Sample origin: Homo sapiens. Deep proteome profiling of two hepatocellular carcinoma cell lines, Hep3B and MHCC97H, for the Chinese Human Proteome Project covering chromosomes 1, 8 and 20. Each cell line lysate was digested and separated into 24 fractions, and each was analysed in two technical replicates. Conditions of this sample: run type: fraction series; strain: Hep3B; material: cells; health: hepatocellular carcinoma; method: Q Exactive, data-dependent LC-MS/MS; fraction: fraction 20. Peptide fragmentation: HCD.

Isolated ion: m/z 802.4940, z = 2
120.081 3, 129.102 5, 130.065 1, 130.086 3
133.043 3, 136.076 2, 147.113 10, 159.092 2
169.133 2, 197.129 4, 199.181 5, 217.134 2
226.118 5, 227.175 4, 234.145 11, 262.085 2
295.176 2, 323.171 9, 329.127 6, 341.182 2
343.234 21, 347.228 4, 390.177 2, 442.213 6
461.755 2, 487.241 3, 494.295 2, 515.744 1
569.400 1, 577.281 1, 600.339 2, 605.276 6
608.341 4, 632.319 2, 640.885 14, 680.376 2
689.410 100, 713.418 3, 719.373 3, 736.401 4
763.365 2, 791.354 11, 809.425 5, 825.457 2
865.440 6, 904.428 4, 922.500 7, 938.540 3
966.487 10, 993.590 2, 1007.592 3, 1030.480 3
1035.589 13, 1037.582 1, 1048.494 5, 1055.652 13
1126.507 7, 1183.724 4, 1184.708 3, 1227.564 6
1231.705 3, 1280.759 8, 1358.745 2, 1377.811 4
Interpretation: LLPPGAPFIELLPVK
Probability correct: 0.99
PTMs: none | Chemical formula: C80H130N16O18 | Precursor mass error: -0.9 ppm | Explained intensity: 59% | Cleavages seen: 6 of 14 | From protein: GH3 domain-containing protein (GHDC, Q8N2G8) | Residues: 313-327 | Organism: Homo sapiens | Observed mass: 1602.973 Da | Residues whose order the peaks leave open: P4-A6, P7-E10, P13-V14
What each peak is:
mz,ion
120.08,immonium F
129.10,y1-H2O
130.09,y1-NH3
147.11,y1
169.13,int(PV-CO)
197.13,int(PV)
199.18,a2
226.12,int(PGA)
227.18,b2
323.17,int(PPGA)
343.23,y3
569.40,y5
600.34,int(PFIEL)
640.89,y12^2
689.41,y13^2
713.42,int(PFIELL)
1007.59,a10
1035.59,b10
1055.65,y9
1280.76,y12
1377.81,y13